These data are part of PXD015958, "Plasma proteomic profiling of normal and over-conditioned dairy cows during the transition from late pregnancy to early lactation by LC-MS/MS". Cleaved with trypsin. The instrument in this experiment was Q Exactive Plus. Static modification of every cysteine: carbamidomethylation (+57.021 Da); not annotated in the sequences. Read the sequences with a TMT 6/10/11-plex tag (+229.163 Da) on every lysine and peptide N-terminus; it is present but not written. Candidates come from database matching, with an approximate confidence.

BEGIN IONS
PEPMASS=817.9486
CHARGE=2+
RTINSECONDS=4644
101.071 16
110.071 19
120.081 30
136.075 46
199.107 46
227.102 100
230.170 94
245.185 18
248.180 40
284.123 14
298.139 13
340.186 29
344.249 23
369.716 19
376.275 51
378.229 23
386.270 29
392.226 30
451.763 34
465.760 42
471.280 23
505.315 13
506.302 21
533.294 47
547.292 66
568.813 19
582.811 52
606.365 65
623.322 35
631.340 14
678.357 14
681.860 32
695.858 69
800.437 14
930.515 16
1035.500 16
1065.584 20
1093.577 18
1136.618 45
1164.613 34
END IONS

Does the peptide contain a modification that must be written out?
Negative.

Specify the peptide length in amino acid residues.
Residue count: 11.

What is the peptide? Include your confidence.
RHPYFYAPELL (confidence 0.99)

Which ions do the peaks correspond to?
mz,ion
110.071,H immonium
120.081,F immonium
136.075,Y immonium
230.170,cleaved tag
245.185,y2
298.139,internal APE
340.186,internal PEL
386.270,b1
465.760,b5 2+
471.280,y4
505.315,b2-H2O
506.302,b2-NH3
547.292,b6 2+
582.811,b7 2+
631.340,b8 2+
695.858,b9 2+
930.515,b5
1065.584,a6
1093.577,b6
1136.618,a7
1164.613,b7

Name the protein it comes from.
Albumin (ALB, P02769), residues 168 to 178 (shared; other genes: 1).

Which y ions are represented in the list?
y2 and y4.

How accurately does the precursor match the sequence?
Theory gives m/z 817.9483; the error is then +0.4 ppm.

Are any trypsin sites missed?
1; cleavage was missed after R1.